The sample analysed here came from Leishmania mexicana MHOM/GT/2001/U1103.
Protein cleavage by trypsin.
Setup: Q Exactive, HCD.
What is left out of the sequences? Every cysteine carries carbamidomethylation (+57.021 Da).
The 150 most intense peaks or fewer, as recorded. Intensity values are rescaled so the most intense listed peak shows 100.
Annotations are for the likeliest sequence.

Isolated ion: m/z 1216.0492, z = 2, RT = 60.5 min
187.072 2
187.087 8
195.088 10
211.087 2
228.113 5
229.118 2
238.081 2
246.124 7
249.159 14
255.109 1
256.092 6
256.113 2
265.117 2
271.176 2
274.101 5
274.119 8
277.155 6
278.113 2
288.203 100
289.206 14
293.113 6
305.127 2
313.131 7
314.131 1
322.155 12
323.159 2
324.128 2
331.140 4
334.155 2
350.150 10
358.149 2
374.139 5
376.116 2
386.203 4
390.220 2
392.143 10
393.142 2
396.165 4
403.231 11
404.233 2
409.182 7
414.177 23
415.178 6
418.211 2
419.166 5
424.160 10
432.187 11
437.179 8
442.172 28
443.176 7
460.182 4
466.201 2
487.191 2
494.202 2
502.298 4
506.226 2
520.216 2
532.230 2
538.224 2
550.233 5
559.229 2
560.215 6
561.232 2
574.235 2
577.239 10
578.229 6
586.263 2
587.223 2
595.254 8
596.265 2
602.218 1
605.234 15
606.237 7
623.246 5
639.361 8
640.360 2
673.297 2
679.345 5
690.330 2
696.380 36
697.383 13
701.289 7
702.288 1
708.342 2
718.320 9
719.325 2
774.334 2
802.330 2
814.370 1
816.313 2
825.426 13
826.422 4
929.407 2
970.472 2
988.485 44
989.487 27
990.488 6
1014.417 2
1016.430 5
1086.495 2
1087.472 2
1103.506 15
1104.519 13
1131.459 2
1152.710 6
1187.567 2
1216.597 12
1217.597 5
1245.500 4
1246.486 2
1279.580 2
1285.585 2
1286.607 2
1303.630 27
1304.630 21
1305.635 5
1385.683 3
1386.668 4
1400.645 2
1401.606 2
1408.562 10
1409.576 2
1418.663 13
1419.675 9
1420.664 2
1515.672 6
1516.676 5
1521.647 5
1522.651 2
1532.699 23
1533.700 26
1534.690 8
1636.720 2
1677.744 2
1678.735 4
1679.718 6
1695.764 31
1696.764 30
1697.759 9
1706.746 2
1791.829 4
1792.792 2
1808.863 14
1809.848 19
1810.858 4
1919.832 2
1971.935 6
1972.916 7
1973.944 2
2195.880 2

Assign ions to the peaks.
y2 at 288.203 | y3 at 403.231 | y4 at 502.298 | y5 at 639.361 | y6 at 696.380 | y7 at 825.426 | y8 at 988.485 | y9 at 1103.506 | y11 at 1303.630 | y12 at 1418.663 | y13 at 1532.699 | y14 at 1695.764 | y15 at 1808.863 | y16 at 1971.935 | b2 at 187.072 | b3 at 274.101 | b4 at 460.182 | b5 at 623.246 | y2-NH3 at 271.176 | y3-NH3 at 386.203 | y6-NH3 at 679.345 | y8-H2O at 970.472 | y9-NH3 at 1086.495 | y11-NH3 at 1286.607 | y12-H2O at 1400.645 | y13-NH3 at 1515.672 | y14-H2O at 1677.744 | y14-NH3 at 1678.735 | y15-NH3 at 1791.829 | b3-H2O at 256.092 | b4-H2O at 442.172 | b5-H2O at 605.234 | b6-H2O at 718.320 | a4 at 432.187 | a5 at 595.254 | int. GH at 195.088 | int. LD at 229.118 | int. SW-CO at 246.124 | int. YL-CO at 249.159 | int. YE-CO at 265.117 | int. SW at 274.119 | int. YL at 277.155 | int. YN at 278.113 | int. YE at 293.113 | int. GSW-H2O at 313.131 | int. WY-CO at 322.155 | int. EGH at 324.128 | int. GSW at 331.140 | int. WY at 350.150 | int. YND at 393.142 | int. GHVD at 409.182 | int. YEGH at 487.191 | int. GSWY at 494.202 | int. LYND at 506.226 | y2 isotope at 289.206 | int. WY-CO isotope at 323.159 | y3 isotope at 404.233 | b4-H2O isotope at 443.176 | b5-H2O isotope at 606.237 | y5 isotope at 640.360 | y6 isotope at 697.383 | b6-H2O isotope at 719.325 | y7 isotope at 826.422 | y8 isotope at 989.487 | y8 2nd isotope at 990.488 | y11 isotope at 1304.630 | y11 2nd isotope at 1305.635 | y12 isotope at 1419.675 | y13-NH3 isotope at 1516.676 | y13 isotope at 1533.700 | y14 isotope at 1696.764 | y14 2nd isotope at 1697.759

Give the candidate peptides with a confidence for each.
EGSWYLYNDSLDYEGHVDLR
Confidence: secure, 99%
Runners-up: none

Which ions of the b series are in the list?
b2, b3, b4 and b5.

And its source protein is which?
Calpain catalytic domain-containing protein (LmxM_30_0440_1, E8NHG6), residues 95 to 114 (other genes whose proteins hold it: 1).